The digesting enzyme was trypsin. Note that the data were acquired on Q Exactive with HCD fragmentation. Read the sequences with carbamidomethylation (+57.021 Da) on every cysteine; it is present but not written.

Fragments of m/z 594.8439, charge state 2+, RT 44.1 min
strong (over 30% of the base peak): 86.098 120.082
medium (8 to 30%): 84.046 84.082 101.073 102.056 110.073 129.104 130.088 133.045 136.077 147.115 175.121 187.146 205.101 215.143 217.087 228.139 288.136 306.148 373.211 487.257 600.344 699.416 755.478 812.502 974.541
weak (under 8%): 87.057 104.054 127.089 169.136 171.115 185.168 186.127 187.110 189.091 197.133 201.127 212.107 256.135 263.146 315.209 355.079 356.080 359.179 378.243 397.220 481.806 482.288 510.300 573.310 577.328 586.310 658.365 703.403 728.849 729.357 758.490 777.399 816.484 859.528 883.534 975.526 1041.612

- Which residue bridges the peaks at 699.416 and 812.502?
  The observed gap, 113.086, agrees with the residue mass of leucine or isoleucine (L/I), 113.084.

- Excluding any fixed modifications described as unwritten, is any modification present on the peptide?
  Negative.

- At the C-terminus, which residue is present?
  Lysine, symbol K.

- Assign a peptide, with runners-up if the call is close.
    FGTAIVINPEK (near certain)

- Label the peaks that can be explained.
  - immonium E-H2O, 84.05
- immonium K-NH3, 84.08
- immonium L/I, 86.10
- immonium N, 87.06
- immonium E, 102.06
- immonium F, 120.08
- y1-H2O, 129.10
- y1-NH3, 130.09
- y1, 147.12
- b2, 205.10
- NP internal, 212.11
- IN internal, 228.14
- b3-H2O, 288.14
- b3, 306.15
- b4-H2O, 359.18
- y3, 373.21
- y4, 487.26
- y5, 600.34
- y6, 699.42
- y7, 812.50
- b8, 816.48
- y8, 883.53
- y10, 1041.61

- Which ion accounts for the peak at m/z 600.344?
  The peak at m/z 600.344 belongs to y5, i.e. the last 5 residues (INPEK), charge 1+.

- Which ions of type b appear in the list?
  b2, b3 and b8.

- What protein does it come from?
  Cullin-4A (CUL4A, Q13619), residues 347 to 357.